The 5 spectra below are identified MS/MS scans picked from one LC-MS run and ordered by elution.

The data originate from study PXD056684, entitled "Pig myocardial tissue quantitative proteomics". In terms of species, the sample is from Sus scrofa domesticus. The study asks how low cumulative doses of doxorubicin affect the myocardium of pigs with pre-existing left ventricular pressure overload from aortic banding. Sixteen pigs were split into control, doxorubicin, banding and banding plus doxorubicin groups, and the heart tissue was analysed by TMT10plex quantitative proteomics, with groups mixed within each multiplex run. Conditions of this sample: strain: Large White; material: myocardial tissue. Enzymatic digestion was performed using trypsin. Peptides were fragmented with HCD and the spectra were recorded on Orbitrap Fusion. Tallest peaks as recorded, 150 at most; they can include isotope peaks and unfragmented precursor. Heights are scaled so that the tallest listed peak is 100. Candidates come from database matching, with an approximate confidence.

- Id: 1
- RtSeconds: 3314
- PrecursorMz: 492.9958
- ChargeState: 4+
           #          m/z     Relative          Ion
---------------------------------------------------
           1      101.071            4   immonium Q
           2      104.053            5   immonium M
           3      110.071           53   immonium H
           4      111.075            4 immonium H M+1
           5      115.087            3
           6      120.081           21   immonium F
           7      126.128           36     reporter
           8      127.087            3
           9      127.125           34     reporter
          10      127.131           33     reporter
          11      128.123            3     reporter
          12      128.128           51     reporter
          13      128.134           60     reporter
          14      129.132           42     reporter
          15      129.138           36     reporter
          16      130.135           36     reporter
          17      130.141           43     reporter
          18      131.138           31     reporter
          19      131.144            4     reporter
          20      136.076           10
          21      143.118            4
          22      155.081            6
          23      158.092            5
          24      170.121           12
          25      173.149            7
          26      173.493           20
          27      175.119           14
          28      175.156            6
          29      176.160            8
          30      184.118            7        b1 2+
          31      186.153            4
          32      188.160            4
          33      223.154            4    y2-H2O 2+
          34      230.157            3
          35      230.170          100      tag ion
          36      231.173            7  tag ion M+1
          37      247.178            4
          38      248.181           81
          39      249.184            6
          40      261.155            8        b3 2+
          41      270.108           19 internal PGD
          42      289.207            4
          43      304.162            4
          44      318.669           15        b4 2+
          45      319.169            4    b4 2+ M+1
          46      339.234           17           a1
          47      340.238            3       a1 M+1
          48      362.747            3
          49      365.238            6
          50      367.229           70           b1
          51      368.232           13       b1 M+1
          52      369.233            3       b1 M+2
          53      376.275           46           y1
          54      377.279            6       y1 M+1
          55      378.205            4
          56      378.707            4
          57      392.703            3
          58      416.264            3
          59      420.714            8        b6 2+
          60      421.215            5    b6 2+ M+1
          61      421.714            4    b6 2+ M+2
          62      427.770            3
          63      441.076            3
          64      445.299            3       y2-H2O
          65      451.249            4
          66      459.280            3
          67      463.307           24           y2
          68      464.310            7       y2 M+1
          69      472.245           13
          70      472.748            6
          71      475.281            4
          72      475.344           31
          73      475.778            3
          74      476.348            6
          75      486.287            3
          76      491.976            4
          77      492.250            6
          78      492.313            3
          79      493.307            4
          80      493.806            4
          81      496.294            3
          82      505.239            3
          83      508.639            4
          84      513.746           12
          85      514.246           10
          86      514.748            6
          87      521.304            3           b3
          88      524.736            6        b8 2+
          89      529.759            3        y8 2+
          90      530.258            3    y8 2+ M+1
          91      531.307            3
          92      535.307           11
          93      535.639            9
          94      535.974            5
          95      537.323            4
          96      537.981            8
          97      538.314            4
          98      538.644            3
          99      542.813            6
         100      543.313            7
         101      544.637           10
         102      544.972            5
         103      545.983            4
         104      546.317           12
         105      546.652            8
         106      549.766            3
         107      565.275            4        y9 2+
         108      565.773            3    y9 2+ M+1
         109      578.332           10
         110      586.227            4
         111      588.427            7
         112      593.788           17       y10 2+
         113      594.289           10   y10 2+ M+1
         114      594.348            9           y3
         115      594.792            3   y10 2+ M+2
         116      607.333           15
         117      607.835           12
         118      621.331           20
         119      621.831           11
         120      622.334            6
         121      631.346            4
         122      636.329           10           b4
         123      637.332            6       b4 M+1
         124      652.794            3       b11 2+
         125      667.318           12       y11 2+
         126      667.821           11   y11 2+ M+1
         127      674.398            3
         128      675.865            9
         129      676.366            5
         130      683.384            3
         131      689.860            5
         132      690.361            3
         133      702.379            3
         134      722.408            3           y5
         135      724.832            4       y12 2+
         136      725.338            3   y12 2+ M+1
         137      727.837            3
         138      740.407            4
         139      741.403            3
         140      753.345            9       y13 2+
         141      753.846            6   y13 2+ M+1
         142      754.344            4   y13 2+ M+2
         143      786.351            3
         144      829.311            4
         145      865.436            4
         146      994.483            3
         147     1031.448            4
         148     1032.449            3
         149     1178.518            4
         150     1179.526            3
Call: (+229.16)-HPGDFGADAQGAMSK(+229.16) + a sodium ion in place of a proton (+21.982 Da) (site open) (very likely)
Neutral mass: 1967.954 Da

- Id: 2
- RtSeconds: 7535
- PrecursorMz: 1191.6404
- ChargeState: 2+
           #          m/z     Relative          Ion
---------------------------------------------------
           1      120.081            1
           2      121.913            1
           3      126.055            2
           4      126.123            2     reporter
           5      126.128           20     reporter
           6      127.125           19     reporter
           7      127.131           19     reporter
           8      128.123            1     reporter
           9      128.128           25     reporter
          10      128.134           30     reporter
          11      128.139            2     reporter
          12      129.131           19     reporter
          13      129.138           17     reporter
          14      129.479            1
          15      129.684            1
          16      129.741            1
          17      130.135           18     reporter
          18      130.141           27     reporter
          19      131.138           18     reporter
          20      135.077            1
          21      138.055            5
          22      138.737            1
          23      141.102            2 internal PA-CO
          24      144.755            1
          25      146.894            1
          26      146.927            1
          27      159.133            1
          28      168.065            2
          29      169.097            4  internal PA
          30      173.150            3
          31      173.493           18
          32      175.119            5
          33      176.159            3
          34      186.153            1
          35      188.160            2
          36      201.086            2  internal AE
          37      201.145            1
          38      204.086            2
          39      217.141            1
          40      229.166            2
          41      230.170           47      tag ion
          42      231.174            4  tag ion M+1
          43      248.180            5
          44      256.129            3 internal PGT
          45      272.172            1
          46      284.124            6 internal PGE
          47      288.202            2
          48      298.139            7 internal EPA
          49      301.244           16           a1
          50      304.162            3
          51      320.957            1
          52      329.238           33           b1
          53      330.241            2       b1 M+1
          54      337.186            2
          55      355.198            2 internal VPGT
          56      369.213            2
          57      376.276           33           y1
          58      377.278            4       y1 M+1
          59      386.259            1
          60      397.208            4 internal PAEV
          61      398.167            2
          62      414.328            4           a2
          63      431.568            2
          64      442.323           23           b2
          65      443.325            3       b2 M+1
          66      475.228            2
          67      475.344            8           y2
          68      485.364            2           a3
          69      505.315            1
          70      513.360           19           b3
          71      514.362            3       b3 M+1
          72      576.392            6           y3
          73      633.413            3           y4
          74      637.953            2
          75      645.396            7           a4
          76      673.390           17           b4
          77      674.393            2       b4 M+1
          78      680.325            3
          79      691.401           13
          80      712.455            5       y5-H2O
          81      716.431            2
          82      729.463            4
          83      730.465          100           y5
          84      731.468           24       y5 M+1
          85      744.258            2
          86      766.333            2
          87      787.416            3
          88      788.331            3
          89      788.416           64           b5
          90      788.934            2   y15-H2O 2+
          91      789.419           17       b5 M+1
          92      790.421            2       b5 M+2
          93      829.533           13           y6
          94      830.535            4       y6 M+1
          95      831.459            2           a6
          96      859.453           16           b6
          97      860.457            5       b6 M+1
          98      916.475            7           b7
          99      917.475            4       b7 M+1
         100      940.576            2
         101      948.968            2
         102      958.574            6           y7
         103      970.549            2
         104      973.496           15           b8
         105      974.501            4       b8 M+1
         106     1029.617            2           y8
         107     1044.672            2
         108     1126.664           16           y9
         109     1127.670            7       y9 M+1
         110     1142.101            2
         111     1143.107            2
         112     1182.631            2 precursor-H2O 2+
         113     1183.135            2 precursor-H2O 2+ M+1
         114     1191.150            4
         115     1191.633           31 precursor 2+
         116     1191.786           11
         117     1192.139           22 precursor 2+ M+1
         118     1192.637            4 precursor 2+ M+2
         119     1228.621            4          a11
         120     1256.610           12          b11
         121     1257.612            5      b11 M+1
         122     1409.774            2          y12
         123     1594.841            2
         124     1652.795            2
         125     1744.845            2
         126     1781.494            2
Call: (+229.16)-VLAC(+57.02)N(+0.98)AGGPGEPAEVPGTVK(+229.16) (near certain)
Matched intensity: 86%
Backbone bonds with an ion: 17 of 19
Neutral mass: 2381.266 Da

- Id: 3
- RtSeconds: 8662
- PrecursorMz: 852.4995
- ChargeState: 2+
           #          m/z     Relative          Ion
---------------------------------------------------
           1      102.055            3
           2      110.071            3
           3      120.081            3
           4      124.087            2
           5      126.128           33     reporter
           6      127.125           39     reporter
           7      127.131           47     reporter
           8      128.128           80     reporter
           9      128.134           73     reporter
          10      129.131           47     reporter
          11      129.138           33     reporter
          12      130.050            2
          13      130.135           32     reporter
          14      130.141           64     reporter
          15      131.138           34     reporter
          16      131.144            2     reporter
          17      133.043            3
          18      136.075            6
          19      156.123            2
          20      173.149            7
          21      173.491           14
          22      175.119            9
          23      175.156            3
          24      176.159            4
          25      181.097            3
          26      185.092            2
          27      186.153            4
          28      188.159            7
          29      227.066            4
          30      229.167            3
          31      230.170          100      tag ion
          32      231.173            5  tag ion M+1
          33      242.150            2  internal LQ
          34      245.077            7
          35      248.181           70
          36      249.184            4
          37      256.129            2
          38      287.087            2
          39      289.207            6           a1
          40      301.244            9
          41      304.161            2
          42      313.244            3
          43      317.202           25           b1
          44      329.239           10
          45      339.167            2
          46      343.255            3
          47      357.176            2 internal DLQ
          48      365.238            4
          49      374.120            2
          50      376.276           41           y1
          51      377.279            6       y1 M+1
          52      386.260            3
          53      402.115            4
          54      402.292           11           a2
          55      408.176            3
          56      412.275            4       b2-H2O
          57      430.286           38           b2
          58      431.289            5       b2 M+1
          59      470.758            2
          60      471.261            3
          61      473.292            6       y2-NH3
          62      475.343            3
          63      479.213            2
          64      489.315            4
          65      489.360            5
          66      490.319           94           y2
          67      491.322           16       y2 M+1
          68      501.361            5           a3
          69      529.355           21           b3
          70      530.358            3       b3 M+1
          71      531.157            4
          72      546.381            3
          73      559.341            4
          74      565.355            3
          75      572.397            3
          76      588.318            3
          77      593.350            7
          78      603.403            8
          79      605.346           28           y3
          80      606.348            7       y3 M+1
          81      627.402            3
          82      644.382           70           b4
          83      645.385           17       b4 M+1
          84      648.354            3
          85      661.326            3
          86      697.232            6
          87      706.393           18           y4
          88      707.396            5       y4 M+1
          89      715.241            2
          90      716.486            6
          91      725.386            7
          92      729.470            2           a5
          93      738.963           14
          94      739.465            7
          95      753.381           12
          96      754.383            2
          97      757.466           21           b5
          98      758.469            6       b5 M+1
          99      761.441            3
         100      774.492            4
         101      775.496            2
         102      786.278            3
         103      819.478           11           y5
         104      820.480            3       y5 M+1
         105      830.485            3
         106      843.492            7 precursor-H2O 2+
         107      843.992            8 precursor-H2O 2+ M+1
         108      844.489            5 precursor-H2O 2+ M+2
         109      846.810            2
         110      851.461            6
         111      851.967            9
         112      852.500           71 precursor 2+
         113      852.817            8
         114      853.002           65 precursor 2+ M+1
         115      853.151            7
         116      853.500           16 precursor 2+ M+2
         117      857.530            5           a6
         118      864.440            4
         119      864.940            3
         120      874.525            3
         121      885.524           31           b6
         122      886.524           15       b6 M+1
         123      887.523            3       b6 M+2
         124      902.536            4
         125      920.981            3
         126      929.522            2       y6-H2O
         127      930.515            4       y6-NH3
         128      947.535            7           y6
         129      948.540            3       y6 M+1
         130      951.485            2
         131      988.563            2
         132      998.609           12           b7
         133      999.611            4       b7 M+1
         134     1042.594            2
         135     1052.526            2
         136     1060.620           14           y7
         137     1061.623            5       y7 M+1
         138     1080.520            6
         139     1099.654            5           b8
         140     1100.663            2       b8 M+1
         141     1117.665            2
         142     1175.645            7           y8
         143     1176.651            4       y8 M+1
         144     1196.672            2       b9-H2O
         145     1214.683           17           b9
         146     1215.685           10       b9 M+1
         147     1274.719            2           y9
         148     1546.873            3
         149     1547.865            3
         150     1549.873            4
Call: (+229.16)-SLVDLQLTN(+0.98)NK(+229.16) (near certain)
Matched intensity: 77%
Backbone bonds with an ion: 10 of 10
Neutral mass: 1702.984 Da

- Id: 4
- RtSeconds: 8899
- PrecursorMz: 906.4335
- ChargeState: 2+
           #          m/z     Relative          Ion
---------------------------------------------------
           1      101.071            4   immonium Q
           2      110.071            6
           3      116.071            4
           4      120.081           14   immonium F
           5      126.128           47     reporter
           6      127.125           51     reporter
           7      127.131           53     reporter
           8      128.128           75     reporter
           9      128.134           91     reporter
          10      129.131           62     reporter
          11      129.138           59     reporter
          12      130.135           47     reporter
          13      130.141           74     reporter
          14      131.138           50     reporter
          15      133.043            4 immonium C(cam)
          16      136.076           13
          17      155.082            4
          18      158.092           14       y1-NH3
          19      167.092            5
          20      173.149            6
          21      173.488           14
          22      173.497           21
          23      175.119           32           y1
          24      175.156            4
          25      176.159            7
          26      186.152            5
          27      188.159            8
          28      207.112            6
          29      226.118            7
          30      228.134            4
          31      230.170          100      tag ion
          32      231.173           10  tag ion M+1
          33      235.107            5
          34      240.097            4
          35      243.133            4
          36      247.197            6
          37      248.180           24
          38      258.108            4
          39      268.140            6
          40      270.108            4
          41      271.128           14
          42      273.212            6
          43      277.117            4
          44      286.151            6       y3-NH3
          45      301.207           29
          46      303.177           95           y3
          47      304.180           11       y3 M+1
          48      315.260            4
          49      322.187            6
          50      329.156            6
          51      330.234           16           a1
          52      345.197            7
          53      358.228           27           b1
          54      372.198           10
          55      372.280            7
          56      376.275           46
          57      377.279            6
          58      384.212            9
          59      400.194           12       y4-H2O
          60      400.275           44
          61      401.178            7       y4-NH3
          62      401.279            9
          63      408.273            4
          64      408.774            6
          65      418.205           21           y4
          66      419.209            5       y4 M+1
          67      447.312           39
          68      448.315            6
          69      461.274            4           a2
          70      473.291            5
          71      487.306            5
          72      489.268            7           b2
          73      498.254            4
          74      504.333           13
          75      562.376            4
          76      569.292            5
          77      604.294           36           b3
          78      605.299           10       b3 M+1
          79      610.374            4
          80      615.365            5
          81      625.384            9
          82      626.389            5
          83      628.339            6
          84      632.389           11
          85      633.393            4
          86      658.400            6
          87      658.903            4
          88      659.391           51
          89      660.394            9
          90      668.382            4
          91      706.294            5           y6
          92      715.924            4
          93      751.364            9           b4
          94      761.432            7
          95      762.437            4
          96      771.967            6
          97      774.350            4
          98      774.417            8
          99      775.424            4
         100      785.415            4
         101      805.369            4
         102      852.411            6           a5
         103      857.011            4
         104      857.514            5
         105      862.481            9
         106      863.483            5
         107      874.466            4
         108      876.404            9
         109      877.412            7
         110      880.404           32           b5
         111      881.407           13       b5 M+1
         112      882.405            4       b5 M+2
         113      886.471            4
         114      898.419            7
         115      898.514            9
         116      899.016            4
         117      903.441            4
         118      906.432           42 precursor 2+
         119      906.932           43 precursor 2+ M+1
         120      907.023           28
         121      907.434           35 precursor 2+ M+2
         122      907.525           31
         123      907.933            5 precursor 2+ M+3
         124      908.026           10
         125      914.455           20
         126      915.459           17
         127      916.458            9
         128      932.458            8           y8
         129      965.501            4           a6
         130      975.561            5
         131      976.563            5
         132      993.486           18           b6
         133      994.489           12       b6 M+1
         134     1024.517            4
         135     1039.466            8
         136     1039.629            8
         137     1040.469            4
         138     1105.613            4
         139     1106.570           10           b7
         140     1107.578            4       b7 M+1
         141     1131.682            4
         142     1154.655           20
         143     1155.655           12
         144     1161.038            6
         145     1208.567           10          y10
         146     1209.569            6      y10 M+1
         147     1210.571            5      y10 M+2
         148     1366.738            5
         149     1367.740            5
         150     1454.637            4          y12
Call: (+229.16)-QMDFELLC(+57.02)QN(+0.98)GAR (near certain)
Matched intensity: 59%
Backbone bonds with an ion: 10 of 12
Neutral mass: 1810.852 Da

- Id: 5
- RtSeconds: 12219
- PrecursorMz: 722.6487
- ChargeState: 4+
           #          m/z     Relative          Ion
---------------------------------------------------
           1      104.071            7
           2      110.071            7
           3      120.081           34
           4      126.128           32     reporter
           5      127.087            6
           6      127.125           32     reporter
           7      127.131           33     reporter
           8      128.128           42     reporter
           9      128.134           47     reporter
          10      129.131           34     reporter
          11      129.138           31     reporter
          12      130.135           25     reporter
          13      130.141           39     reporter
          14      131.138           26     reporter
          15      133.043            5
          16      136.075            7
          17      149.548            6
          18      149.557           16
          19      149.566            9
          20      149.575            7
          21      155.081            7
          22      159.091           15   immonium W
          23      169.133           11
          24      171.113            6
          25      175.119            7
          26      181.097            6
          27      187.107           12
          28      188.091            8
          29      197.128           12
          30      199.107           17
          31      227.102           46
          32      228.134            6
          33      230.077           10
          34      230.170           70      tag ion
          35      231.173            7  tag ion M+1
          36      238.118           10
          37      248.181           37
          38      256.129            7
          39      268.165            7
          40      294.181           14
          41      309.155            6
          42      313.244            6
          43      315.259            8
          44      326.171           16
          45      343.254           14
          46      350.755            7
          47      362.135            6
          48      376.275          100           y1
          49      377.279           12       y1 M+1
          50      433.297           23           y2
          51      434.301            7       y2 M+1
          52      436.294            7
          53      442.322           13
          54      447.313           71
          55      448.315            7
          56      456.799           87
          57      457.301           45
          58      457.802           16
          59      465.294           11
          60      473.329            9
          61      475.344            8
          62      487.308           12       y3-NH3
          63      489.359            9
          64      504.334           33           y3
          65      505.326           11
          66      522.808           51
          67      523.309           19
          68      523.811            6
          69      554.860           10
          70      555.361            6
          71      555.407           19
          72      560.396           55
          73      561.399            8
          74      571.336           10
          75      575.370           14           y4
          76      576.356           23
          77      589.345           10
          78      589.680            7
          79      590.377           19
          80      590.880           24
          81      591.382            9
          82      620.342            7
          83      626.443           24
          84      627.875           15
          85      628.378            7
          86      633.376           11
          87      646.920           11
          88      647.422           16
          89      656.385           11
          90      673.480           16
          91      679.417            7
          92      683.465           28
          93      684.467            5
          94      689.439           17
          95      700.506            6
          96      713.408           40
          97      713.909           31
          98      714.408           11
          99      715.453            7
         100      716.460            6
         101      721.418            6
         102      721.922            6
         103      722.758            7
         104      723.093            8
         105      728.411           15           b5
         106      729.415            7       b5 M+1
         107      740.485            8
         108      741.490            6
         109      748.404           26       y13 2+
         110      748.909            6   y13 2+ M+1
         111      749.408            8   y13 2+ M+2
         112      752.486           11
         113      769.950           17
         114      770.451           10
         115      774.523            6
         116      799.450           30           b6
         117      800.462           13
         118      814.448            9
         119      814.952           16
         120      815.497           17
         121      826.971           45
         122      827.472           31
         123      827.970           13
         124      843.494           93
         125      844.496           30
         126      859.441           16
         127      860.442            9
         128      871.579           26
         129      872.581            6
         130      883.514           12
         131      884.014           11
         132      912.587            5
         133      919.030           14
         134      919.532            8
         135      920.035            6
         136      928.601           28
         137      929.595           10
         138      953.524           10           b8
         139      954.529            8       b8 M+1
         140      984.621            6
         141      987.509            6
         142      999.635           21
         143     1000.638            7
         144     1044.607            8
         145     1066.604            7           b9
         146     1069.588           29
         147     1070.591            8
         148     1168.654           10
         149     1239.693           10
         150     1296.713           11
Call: (+229.16)-QEALGAPGLPVEPPVPASGEWAAGK(+229.16) picked at isotope +1 (very likely)
Matched intensity: 29%
Backbone bonds with an ion: 9 of 24
Neutral mass: 2886.566 Da (M+1 peak)